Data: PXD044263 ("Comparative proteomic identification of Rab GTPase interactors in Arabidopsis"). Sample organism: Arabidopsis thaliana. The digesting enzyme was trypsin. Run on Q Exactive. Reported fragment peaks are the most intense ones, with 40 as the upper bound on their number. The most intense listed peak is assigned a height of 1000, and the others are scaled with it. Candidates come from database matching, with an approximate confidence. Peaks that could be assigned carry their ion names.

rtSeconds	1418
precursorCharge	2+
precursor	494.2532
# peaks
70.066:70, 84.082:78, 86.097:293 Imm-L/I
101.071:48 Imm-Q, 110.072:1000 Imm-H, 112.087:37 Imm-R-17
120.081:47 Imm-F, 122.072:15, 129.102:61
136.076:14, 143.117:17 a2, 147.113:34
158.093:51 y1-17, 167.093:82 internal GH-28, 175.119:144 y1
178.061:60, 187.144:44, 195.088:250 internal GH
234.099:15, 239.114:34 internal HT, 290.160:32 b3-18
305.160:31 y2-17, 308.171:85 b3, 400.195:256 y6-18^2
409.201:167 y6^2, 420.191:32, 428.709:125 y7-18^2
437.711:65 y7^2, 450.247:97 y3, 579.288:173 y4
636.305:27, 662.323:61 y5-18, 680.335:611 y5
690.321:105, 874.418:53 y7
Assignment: LGHTEQFR
Confidence: 0.99
Elemental formula: C43H66N14O13
Precursor error: -1.5 ppm
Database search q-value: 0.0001